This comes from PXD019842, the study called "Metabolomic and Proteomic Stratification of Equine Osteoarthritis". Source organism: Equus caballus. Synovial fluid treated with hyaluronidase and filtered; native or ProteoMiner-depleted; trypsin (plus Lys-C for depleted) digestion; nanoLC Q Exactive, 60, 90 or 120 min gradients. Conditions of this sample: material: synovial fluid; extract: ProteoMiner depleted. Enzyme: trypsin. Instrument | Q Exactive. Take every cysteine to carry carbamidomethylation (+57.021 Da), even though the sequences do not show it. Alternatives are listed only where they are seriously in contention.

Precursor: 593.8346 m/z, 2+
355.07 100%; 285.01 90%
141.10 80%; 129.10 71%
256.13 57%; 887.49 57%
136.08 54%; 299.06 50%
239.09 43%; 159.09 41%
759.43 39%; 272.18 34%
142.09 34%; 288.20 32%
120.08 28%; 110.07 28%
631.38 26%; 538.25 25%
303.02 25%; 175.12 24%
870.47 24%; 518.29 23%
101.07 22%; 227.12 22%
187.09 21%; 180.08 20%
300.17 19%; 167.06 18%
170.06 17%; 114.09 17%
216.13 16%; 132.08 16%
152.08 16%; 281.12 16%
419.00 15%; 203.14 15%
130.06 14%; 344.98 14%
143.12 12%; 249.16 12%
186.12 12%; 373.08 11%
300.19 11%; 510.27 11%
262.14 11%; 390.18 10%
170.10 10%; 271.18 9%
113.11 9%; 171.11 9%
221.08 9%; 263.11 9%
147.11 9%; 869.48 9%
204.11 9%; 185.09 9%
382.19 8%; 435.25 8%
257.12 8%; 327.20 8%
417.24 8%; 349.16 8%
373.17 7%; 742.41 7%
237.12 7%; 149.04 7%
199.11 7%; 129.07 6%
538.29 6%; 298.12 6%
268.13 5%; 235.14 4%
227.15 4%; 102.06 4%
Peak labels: 175.12 y1 +R, 288.20 y2 +L, 417.24 y3 +E, 518.29 y4 +T, 631.38 y5 +L, 759.43 y6 +Q, 887.49 y7 +Q, 300.17 b2 +LW, 271.18 y2-NH3, 742.41 y6-NH3, 869.48 y7-H2O, 870.47 y7-NH3, 435.25 y7-H2O++, 272.18 a2, 101.07 Q immonium, 102.06 E immonium, 159.09 W immonium
Peptide candidates: {"LWQQLTELR": 0.99}
PTMs: none; Formula: C54H87N15O15; Calculated monoisotopic mass: 1185.6506 Da; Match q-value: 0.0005; Protein: TNF receptor superfamily member 6b (TNFRSF6B, A0A3Q2IEK0); Position in protein: 281-289; Order not fixed by the main ion series: L1-W2